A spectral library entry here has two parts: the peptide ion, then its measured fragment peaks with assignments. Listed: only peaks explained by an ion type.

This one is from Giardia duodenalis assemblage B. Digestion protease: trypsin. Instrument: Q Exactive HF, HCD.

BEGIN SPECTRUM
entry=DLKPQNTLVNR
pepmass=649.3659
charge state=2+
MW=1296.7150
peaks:
productMz: 101.071, int: 18, assignment: immonium Q
productMz: 175.119, int: 54, assignment: y1
productMz: 201.123, int: 96, assignment: a2
productMz: 226.118, int: 49, assignment: internal PQ
productMz: 229.118, int: 28, assignment: b2
productMz: 242.184, int: 34, assignment: internal LK
productMz: 272.136, int: 16, assignment: y2-NH3
productMz: 289.163, int: 19, assignment: y2
productMz: 339.204, int: 24, assignment: b3-H2O
productMz: 357.216, int: 17, assignment: b3
productMz: 388.233, int: 16, assignment: y3
productMz: 462.748, int: 32, assignment: y8-NH3++
productMz: 471.262, int: 184, assignment: y8++
productMz: 501.317, int: 23, assignment: y4
productMz: 526.305, int: 25, assignment: y9-H2O++
productMz: 526.798, int: 21, assignment: y9-NH3++
productMz: 535.309, int: 200, assignment: y9++
productMz: 591.853, int: 48, assignment: y10++
productMz: 602.358, int: 41, assignment: y5
productMz: 640.351, int: 22, assignment: prec-H2O++
productMz: 640.858, int: 27, assignment: prec-NH3++
productMz: 716.409, int: 64, assignment: y6
productMz: 844.461, int: 43, assignment: y7
productMz: 923.513, int: 18, assignment: y8-H2O
productMz: 924.492, int: 46, assignment: y8-NH3
productMz: 941.515, int: 1000, assignment: y8
productMz: 1069.611, int: 14, assignment: y9
END SPECTRUM
Posterior probability: 99%

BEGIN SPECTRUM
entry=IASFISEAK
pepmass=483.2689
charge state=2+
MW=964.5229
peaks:
productMz: 84.045, int: 40, assignment: immonium E-H2O
productMz: 84.081, int: 53, assignment: immonium K-NH3
productMz: 86.097, int: 1000, assignment: immonium L/I
productMz: 102.056, int: 49, assignment: immonium E
productMz: 120.081, int: 114, assignment: immonium F
productMz: 129.102, int: 86, assignment: y1-H2O
productMz: 130.087, int: 22, assignment: y1-NH3
productMz: 147.113, int: 50, assignment: y1
productMz: 157.133, int: 307, assignment: a2
productMz: 159.076, int: 16, assignment: internal AS
productMz: 185.128, int: 236, assignment: b2
productMz: 200.139, int: 23, assignment: y2-H2O
productMz: 201.124, int: 31, assignment: y2-NH3
productMz: 207.113, int: 68, assignment: internal SF-CO
productMz: 217.080, int: 16, assignment: internal SE
productMz: 218.149, int: 81, assignment: y2
productMz: 235.106, int: 56, assignment: internal SF
productMz: 254.149, int: 18, assignment: b3-H2O
productMz: 306.144, int: 15, assignment: internal ASF
productMz: 329.180, int: 23, assignment: y3-H2O
productMz: 347.193, int: 24, assignment: y3
productMz: 348.194, int: 25, assignment: internal SFI
productMz: 434.225, int: 119, assignment: y4
productMz: 547.308, int: 94, assignment: y5
productMz: 694.371, int: 33, assignment: y6
productMz: 781.408, int: 193, assignment: y7
productMz: 852.449, int: 104, assignment: y8
END SPECTRUM
Posterior probability: 99%

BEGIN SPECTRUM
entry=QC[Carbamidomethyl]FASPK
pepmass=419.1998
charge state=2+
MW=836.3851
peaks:
productMz: 60.045, int: 97, assignment: immonium S
productMz: 70.066, int: 430, assignment: immonium P
productMz: 84.045, int: 296, assignment: immonium Q-NH3
productMz: 84.081, int: 516, assignment: immonium K-NH3
productMz: 101.071, int: 139, assignment: a1
productMz: 101.108, int: 78, assignment: immonium K
productMz: 120.081, int: 744, assignment: immonium F
productMz: 129.102, int: 1000, assignment: y1-H2O
productMz: 130.086, int: 237, assignment: y1-NH3
productMz: 147.113, int: 483, assignment: y1
productMz: 226.155, int: 131, assignment: y2-H2O
productMz: 244.166, int: 803, assignment: y2
productMz: 271.086, int: 100, assignment: b2-H2O
productMz: 272.069, int: 347, assignment: b2-NH3
productMz: 331.198, int: 365, assignment: y3
productMz: 384.224, int: 134, assignment: y4-H2O
productMz: 402.232, int: 132, assignment: y4
productMz: 410.194, int: 456, assignment: prec-H2O++
productMz: 549.306, int: 344, assignment: y5
productMz: 576.222, int: 81, assignment: b5-H2O
END SPECTRUM
Posterior probability: 99%

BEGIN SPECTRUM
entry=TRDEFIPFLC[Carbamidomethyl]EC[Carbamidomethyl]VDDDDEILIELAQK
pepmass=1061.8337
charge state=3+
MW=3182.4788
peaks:
productMz: 243.134, int: 42, assignment: internal EI
productMz: 245.128, int: 100, assignment: internal PF
productMz: 257.161, int: 37, assignment: y2-H2O
productMz: 258.145, int: 66, assignment: y2-NH3
productMz: 274.122, int: 29, assignment: internal LC[Carbamidomethyl]
productMz: 275.173, int: 57, assignment: y2
productMz: 290.081, int: 65, assignment: internal C[Carbamidomethyl]E
productMz: 314.171, int: 52, assignment: internal ELA
productMz: 346.208, int: 164, assignment: y3
productMz: 356.216, int: 25, assignment: internal EIL
productMz: 358.212, int: 84, assignment: internal FIP
productMz: 430.218, int: 25, assignment: b7++
productMz: 450.112, int: 60, assignment: internal C[Carbamidomethyl]EC[Carbamidomethyl]
productMz: 459.293, int: 155, assignment: y4
productMz: 502.225, int: 43, assignment: b4
productMz: 518.241, int: 56, assignment: internal PFLC[Carbamidomethyl]
productMz: 560.298, int: 25, assignment: b9++
productMz: 570.325, int: 28, assignment: y5-H2O
productMz: 588.334, int: 273, assignment: y5
productMz: 647.288, int: 83, assignment: internal PFLC[Carbamidomethyl]E
productMz: 649.294, int: 187, assignment: b5
productMz: 701.419, int: 149, assignment: y6
productMz: 734.382, int: 301, assignment: a6
productMz: 762.377, int: 1000, assignment: b6
productMz: 807.320, int: 42, assignment: internal PFLC[Carbamidomethyl]EC[Carbamidomethyl]
productMz: 814.503, int: 172, assignment: y7
productMz: 927.579, int: 58, assignment: y8
productMz: 978.501, int: 48, assignment: a8
productMz: 1006.497, int: 193, assignment: b8
productMz: 1056.620, int: 40, assignment: y9
productMz: 1091.579, int: 66, assignment: a9
productMz: 1119.581, int: 237, assignment: b9
productMz: 1171.641, int: 50, assignment: y10
productMz: 1211.556, int: 54, assignment: y20++
productMz: 1212.059, int: 118, assignment: y20++ isotope
productMz: 1279.589, int: 54, assignment: b10
productMz: 1286.679, int: 59, assignment: y11
productMz: 1401.698, int: 66, assignment: y12
productMz: 1408.648, int: 82, assignment: b11
productMz: 1516.736, int: 220, assignment: y13
productMz: 1615.777, int: 62, assignment: y14
productMz: 1667.779, int: 24, assignment: b13
productMz: 1775.809, int: 58, assignment: y15
productMz: 1904.882, int: 35, assignment: y16
END SPECTRUM
Posterior probability: 99%